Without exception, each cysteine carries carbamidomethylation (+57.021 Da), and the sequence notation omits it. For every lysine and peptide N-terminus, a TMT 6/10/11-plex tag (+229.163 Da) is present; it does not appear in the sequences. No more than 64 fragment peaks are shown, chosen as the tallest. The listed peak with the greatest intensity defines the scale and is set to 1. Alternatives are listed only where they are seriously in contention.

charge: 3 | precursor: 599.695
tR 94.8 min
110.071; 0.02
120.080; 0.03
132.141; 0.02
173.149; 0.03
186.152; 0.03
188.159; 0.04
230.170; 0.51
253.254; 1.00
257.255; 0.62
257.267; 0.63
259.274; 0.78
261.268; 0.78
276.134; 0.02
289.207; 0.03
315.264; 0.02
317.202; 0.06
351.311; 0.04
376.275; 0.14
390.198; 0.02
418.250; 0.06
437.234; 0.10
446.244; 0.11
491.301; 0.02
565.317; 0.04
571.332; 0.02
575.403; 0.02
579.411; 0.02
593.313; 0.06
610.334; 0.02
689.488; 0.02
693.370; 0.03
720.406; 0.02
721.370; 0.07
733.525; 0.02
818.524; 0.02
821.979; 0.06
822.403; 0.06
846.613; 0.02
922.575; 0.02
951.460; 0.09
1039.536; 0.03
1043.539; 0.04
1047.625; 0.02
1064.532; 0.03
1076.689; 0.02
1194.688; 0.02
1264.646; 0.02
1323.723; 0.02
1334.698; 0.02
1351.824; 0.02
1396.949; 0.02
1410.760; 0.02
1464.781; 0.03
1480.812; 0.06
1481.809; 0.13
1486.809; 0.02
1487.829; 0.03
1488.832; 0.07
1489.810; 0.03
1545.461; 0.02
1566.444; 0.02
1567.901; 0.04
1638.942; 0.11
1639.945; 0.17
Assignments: 376.275 y1 +K, 733.525 y2 +K, 846.613 y3 +L, 1076.689 y5 +TE, 1351.824 y7 +FQ, 317.202 b1 +S, 446.244 b2 +E, 593.313 b3 +F, 721.370 b4 +Q, 822.403 b5 +T, 951.460 b6 +E, 1064.532 b7 +L, 289.207 a1, 418.250 a2, 565.317 a3, 693.370 a4, 120.080 imm(F), 230.170 cleaved tag
Leading candidate: SEFQTELKK [0.90]
Modifications: only the fixed ones
Calculated mass: 1796.0652 Da
Intensity explained: 21%
Backbone bonds with an ion: 8 of 8
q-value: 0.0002
Precursor neutral mass: 1796.063 Da
Residues whose order the peaks leave open: none

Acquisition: This one is from Mytilus galloprovincialis. Sample details: material: oocytes; multiplexed conditions: seawater control, DMSO 1.5 M, ethylene glycol 1.5 M, each cryoprotectant with flash freezing or monitored slow freezing; fraction: 5. Proteins were proteolysed with trypsin. Acquisition was done on LTQ Orbitrap Elite.